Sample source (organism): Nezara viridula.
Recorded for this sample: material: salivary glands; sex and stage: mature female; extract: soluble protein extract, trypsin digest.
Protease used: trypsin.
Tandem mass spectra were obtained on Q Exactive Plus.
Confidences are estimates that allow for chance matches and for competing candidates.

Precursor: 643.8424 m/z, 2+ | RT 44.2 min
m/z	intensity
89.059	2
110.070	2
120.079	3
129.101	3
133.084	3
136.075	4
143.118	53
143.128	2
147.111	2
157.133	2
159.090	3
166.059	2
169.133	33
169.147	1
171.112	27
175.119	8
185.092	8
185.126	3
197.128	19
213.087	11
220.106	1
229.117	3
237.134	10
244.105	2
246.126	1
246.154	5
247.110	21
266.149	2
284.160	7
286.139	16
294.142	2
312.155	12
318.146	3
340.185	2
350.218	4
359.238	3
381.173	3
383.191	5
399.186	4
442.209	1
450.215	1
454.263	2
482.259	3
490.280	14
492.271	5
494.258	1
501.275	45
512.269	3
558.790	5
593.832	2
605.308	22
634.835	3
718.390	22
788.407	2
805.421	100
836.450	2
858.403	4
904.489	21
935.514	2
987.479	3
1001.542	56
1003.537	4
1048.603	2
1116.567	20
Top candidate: GIDPVSLDMLAR (very strong)
Modified residues: none
Elemental formula: C55H95N15O18S
Calculated mass: 1285.6700 Da
Error: +0.2 ppm
Share of listed intensity explained: 84%
Backbone bonds with an ion: 10 of 11
Protein: T-complex protein 1 subunit zeta (NEZAVI_LOCUS1937, A0A9P0E316)
Residues: 297-308
Species: Nezara viridula
Peak identities: y1+ 175.119, y2+ 246.154, y3+ 359.238, y4+ 490.280, y5+ 605.308, y6+ 718.390, y7+ 805.421, y8+ 904.489, y9+ 1001.542, y9++ 501.275, y10+ 1116.567, y10++ 558.790, b2+ 171.112, b3+ 286.139, b4+ 383.191, b5+ 482.259, y9-H2O++ 492.271, a2+ 143.118, a5+ 454.263, parent-H2O++ 634.835, internal LA-CO 157.133, internal PV-CO 169.133, internal DP-CO 185.092, internal LA 185.126, internal PV 197.128, internal DP 213.087, internal ID 229.117, internal PVS-H2O 266.149, internal PVS 284.160, internal DPV 312.155, internal DPVS 399.186, internal PVSLD 512.269
Further peaks fit a co-eluting peptide: VHLVGLDIFSGK (2+, m/z 642.87): y1+ 147.111, b2+ 237.134, b3+ 350.218, y8+ 836.450, y9+ 935.514, y10+ 1048.603